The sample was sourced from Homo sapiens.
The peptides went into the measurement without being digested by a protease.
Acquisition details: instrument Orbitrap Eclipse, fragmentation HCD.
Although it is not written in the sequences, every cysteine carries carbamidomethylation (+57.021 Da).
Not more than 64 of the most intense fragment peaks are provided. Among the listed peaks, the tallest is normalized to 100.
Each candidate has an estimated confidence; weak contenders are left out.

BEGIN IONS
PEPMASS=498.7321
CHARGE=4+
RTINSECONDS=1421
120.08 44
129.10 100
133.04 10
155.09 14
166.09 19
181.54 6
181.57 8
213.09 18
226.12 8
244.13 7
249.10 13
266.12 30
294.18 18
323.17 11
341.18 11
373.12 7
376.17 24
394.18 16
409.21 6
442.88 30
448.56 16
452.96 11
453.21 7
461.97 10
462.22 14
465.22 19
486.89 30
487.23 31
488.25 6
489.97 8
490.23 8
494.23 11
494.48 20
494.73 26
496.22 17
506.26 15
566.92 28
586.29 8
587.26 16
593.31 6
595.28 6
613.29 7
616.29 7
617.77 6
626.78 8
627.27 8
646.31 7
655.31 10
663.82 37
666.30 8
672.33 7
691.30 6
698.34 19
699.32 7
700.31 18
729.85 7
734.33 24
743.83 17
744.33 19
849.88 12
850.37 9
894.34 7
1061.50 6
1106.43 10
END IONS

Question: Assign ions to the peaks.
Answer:
  120.08 imm F
  133.04 imm C(cam)
  166.09 y1
  213.09 int(PD)
  244.13 int(DK)
  249.10 b2-17
  266.12 b2
  294.18 y2
  341.18 int(PDK)
  373.12 int(DCP)
  376.17 b3-18
  394.18 b3
  409.21 y3
  442.88 b12^3+
  465.22 b4
  488.25 y4-18
  494.23 p-18^4+
  494.48 p-17^4+
  494.73 p-17^4+ isotope
  496.22 b13^3+
  506.26 y4
  566.92 b15^3+
  593.31 b5
  617.77 y11-18^2+
  626.78 y11^2+
  655.31 b12-17^2+
  663.82 b12^2+
  666.30 y5
  691.30 y12-18^2+
  700.31 y12^2+
  743.83 b13^2+
  744.33 b13^2+ isotope
  849.88 b15^2+

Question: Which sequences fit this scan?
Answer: HQQAKFGRNGSDCPDKF
Probability: 99%